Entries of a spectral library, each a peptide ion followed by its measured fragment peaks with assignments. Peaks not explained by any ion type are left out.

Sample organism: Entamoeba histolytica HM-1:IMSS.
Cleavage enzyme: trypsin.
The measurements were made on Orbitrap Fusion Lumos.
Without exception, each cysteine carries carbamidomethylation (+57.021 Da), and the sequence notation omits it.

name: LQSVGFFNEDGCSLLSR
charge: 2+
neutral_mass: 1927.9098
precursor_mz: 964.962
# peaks
159.113 (7) [internal-SV-CO]; 175.119 (12) [y1]; 177.102 (3) [internal-GF-CO];
187.108 (6) [internal-SV]; 198.088 (5) [internal-QS-H2O]; 205.097 (3) [internal-GF];
214.155 (4) [a2]; 216.098 (5) [internal-QS]; 225.123 (14) [b2-NH3];
242.150 (53) [b2]; 244.129 (5) [internal-SVG]; 262.119 (3) [internal-FN];
262.151 (18) [y2]; 311.172 (36) [b3-H2O]; 312.155 (3) [b3-NH3];
329.182 (24) [b3]; 375.235 (11) [y3]; 391.198 (4) [internal-SVGF];
410.241 (8) [b4-H2O]; 488.319 (4) [y4]; 575.352 (8) [y5];
649.296 (3) [y11++]; 735.383 (6) [y6]; 792.402 (53) [y7];
899.417 (3) [y16-H2O++]; 907.429 (27) [y8]; 1018.465 (4) [y9-H2O];
1036.473 (21) [y9]; 1132.500 (3) [y10-H2O]; 1133.489 (5) [y10-NH3];
1150.515 (58) [y10]; 1279.573 (4) [y11-H2O]; 1297.583 (66) [y11];
1427.626 (3) [y12-NH3]; 1444.653 (26) [y12]; 1483.665 (3) [y13-H2O];
1484.653 (7) [y13-NH3]; 1501.673 (100) [y13]; 1600.741 (22) [y14];
1669.770 (3) [y15-H2O]; 1687.773 (51) [y15]
Estimated probability: 99%

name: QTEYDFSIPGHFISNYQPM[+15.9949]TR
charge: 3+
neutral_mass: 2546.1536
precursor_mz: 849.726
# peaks
175.119 (15) [y1]; 202.118 (14) [a2]; 212.103 (24) [y3++];
213.087 (23) [b2-NH3]; 230.114 (31) [b2]; 235.108 (9) [internal-FS];
279.098 (15) [internal-YD]; 285.136 (11) [internal-HF]; 292.141 (33) [internal-PGH];
332.124 (14) [internal-DFS-H2O]; 341.146 (23) [b3-H2O]; 342.130 (23) [b3-NH3];
350.134 (10) [internal-DFS]; 359.156 (14) [b3]; 439.207 (29) [internal-PGHF];
456.257 (29) [y4-CH4SO]; 505.191 (13) [b4-NH3]; 520.255 (49) [y4];
552.294 (29) [internal-PGHFI]; 619.235 (17) [b5-H2O]; 620.221 (26) [b5-NH3];
629.281 (23) [b11-H2O++]; 639.324 (12) [internal-PGHFIS]; 648.314 (14) [y5];
673.339 (10) [y11-CH4SO++]; 705.335 (19) [y11++]; 750.373 (42) [y13-CH4SO++];
773.369 (13) [y13-H2O++]; 773.865 (14) [y13-NH3++]; 782.372 (100) [y13++];
811.376 (15) [y6]; 838.916 (13) [y14++]; 853.339 (12) [b7-H2O];
861.421 (12) [y7-CH4SO]; 882.427 (12) [y15++]; 925.415 (17) [y7];
948.456 (49) [y8-CH4SO]; 955.963 (11) [y16++]; 966.421 (17) [b8-H2O];
1012.451 (64) [y8]; 1061.538 (33) [y9-CH4SO]; 1120.488 (11) [b10-H2O];
1125.536 (46) [y9]; 1208.606 (30) [y10-CH4SO]; 1272.599 (33) [y10];
1499.737 (46) [y13-CH4SO]; 1563.737 (42) [y13]
Estimated probability: 99%

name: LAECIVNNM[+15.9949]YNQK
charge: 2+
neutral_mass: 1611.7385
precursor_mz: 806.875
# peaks
157.134 (62) [a2]; 185.129 (100) [b2]; 201.087 (20) [internal-AE];
246.128 (36) [internal-CI-CO]; 257.161 (7) [y2-H2O]; 258.145 (14) [y2-NH3];
262.087 (11) [internal-NM[+15.9949]]; 272.069 (21) [internal-EC-H2O]; 274.123 (28) [internal-CI];
275.172 (14) [y2]; 290.081 (62) [internal-EC]; 314.172 (39) [b3];
361.118 (39) [internal-AEC]; 372.188 (9) [y3-NH3]; 373.192 (13) [internal-CIV];
376.129 (8) [internal-NNM[+15.9949]]; 385.153 (18) [internal-ECI-H2O]; 389.214 (46) [y3];
403.163 (21) [internal-ECI]; 446.208 (16) [a4]; 474.203 (51) [b4];
552.279 (30) [y4]; 559.292 (14) [a5]; 587.287 (10) [b5];
635.313 (14) [y5-CH4SO]; 699.312 (19) [y5]; 749.355 (17) [y6-CH4SO];
796.330 (9) [y6-NH3]; 813.355 (37) [y6]; 863.401 (41) [y7-CH4SO];
910.372 (16) [y7-NH3]; 927.396 (93) [y7]; 962.467 (58) [y8-CH4SO];
1009.442 (15) [y8-NH3]; 1026.467 (96) [y8]; 1139.552 (36) [y9];
1235.582 (16) [y10-CH4SO]; 1299.586 (21) [y10]; 1428.623 (8) [y11];
1429.629 (9) [y11 isotope]
Estimated probability: 99%

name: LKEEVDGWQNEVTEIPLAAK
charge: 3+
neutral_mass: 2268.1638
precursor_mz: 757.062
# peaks
159.092 (35) [imm(W)]; 183.149 (8) [internal-IP-CO]; 201.123 (16) [y2-NH3];
211.144 (9) [internal-IP]; 216.098 (6) [internal-NE-CO]; 218.150 (10) [y2];
226.082 (12) [internal-NE-H2O]; 231.098 (14) [internal-TE]; 242.187 (13) [b2];
243.109 (8) [internal-QN]; 244.093 (14) [internal-NE]; 244.109 (6) [internal-GW];
259.092 (4) [internal-EE]; 282.181 (22) [internal-PLA]; 289.187 (16) [y3];
343.162 (5) [internal-NEV]; 344.182 (5) [internal-TEI]; 353.219 (13) [b3-H2O];
359.136 (5) [internal-DGW]; 371.228 (10) [b3]; 372.153 (5) [internal-QNE];
486.256 (5) [internal-KEEV]; 499.324 (100) [y5]; 500.272 (5) [b4];
599.340 (11) [b5]; 600.289 (4) [b10++]; 612.408 (22) [y6];
664.811 (9) [b11++]; 714.365 (8) [b6]; 741.452 (22) [y7];
771.388 (8) [b7]; 842.498 (87) [y8]; 929.471 (5) [a8];
941.566 (34) [y9]; 957.467 (17) [b8]; 1070.616 (7) [y10];
1085.524 (14) [b9]; 1184.653 (12) [y11]; 1199.567 (7) [b10];
1311.595 (5) [b11-NH3]; 1328.617 (10) [b11]
Estimated probability: 99%